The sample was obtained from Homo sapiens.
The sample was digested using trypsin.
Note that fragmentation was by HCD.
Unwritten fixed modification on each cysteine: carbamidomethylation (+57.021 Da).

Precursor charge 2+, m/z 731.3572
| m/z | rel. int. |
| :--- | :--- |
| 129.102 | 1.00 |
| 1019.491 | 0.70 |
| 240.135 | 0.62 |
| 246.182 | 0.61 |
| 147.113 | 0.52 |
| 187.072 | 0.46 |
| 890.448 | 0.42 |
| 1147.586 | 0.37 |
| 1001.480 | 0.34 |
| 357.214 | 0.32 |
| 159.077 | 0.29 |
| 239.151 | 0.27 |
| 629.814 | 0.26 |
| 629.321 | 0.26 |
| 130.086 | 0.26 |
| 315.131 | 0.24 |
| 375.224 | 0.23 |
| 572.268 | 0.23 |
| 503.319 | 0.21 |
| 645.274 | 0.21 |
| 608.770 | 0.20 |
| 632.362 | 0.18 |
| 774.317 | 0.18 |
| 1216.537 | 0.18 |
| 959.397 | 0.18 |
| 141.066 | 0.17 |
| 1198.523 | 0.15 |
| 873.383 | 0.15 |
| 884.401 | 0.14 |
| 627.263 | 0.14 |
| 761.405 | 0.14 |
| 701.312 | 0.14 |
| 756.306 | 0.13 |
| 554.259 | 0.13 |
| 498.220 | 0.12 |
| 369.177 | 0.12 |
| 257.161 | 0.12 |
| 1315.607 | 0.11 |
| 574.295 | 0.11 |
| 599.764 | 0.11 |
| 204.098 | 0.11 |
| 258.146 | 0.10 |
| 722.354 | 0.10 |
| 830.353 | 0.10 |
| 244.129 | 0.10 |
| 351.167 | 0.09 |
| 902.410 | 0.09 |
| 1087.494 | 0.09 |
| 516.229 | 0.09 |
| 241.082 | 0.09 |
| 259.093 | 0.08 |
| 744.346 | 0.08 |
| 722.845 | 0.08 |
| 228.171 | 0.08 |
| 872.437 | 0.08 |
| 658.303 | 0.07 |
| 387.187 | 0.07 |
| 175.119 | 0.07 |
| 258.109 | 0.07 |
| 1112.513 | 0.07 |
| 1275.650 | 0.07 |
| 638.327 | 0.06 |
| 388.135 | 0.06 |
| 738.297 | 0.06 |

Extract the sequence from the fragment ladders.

Precursor: m/z 731.3572; charge: 2+; neutral mass: 1460.700 Da.

y fragments, read from the C-terminus, starting with one water and one proton (19.018):
y1 147.113: +128.095 = K
y2 246.182: +99.069 = V
y3 375.224: +129.042 = E
y4 503.319: +128.095 = K
y5 632.362: +129.043 = E
y6 761.405: +129.043 = E
y7 890.448: +129.043 = E
y8 1019.491: +129.043 = E
y9 1147.586: +128.095 = K
y10 1275.650: +128.064 = Q
Beyond the last y ion, up to the whole peptide (MH+): 186.06 = possibly A + D, or E + G

b ladder as read from the N-terminus, with a proton (1.007) as the base:
b? 187.072: +186.065 = possibly W, or A + D, or E + G
b? 315.131: +128.059 = Q
b? 572.268: +257.137 = possibly E + K, or R + T
b? 701.312: +129.044 = E
b? 830.353: +129.041 = E
b? 959.397: +129.044 = E
b? 1087.494: +128.097 = K
b? 1216.537: +129.043 = E
b? 1315.607: +99.070 = V
Interval from the last b ion to the full peptide (MH+ less H2O): 128.09 = K

Reading, N- to C-terminus: {186.065}QKEEEEKEVK (unresolved stretches are given as masses).

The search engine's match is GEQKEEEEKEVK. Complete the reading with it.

- GE: calculated 186.064, observed 186.065
The whole peptide comes to 1460.699 Da, against 1460.700 measured.

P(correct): 99%
Fragment matches:
129.102,y1-H2O
130.086,y1-NH3
147.113,y1
159.077,a2
187.072,b2
228.171,y2-H2O
240.135,int(KE-H2O)
241.082,int(EE-H2O)
246.182,y2
257.161,int(QK)
258.109,int(EQ)
258.146,int(KE)
259.093,int(EE)
315.131,b3
357.214,y3-H2O
369.177,int(KEE-H2O)
375.224,y3
387.187,int(KEE)
388.135,int(EEE)
503.319,y4
516.229,int(KEEE)
554.259,b5-H2O
572.268,b5
574.295,y9++
599.764,b10-H2O++
608.770,b10++
629.321,y10-H2O++
629.814,y10-NH3++
632.362,y5
638.327,y10++
658.303,b11++
701.312,b6
722.354,precursor-H2O++
722.845,precursor-NH3++
761.405,y6
830.353,b7
872.437,y7-H2O
890.448,y7
959.397,b8
1001.480,y8-H2O
1019.491,y8
1087.494,b9
1147.586,y9
1198.523,b10-H2O
1216.537,b10
1275.650,y10
1315.607,b11